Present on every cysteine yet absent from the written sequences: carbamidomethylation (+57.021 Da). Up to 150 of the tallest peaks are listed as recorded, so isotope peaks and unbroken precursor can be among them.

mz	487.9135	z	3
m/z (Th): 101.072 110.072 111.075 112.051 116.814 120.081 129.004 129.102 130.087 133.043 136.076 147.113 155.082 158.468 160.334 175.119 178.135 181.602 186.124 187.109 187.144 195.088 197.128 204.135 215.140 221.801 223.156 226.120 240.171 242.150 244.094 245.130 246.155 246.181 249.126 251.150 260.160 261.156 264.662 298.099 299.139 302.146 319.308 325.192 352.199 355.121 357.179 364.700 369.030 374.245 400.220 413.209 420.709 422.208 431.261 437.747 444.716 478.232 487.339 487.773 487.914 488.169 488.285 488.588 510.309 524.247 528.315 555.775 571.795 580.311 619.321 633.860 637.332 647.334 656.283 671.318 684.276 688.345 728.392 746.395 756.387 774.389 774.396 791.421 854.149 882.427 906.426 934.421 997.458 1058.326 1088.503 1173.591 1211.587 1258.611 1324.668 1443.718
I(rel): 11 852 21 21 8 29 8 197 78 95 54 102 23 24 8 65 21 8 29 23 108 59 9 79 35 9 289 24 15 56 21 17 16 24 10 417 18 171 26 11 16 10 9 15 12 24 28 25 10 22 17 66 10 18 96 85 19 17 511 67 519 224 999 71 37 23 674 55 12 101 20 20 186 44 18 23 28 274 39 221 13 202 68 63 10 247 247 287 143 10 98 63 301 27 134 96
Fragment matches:
147.113 → y1 +K
204.135 → y2 +G
261.156 → y3 +G
374.245 → y4 +L
431.261 → y5 +G
528.315 → y6 +P
264.662 → y6(2+)
688.345 → y7 +C
413.209 → y8(2+) +H
882.427 → y9 +G
997.458 → y10 +D
555.775 → y11(2+) +L
1211.587 → y12 +T
1324.668 → y13 +L
251.150 → b2 +HL
352.199 → b3 +T
580.311 → b5 +LD
637.332 → b6 +G
774.389 → b7 +H
934.421 → b8 +C
1088.503 → b10 +PG
1258.611 → b12 +LG
129.102 → y1-H2O
130.087 → y1-NH3
186.124 → y2-H2O
187.109 → y2-NH3
671.318 → y7-NH3
619.321 → b6-H2O
756.387 → b7-H2O
223.156 → a2
746.395 → a7
906.426 → a8
487.914 → parent(3+)
155.082 → int. PG
187.144 → int. LT-CO
195.088 → int. GH
197.128 → int. LT-H2O
215.140 → int. LT
298.099 → int. HC
355.121 → int. GHC
110.072 → Imm-H
133.043 → Imm-C(cam)
111.075 → Imm-H iso1
Putative peptide: HLTLDGHCPGLGGK
Confidence: confident
Modifications: only the fixed ones; Monoisotopic mass: 1460.7194 Da; Error: -0.5 ppm; Cleavages seen: 13 of 13; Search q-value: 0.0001; Source protein: Adenine deaminase (ade, Q7A9L5); Protein positions: 208-221; Protein's organism: Escherichia coli; Residues whose order the peaks leave open: none

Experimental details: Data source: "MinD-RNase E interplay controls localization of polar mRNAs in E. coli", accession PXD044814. The biological material was derived from Escherichia coli. Proteolysis: trypsin. Instrument for these spectra: Q Exactive Plus. Where isotope peaks gave a fragment's charge, it was converted to its singly charged m/z.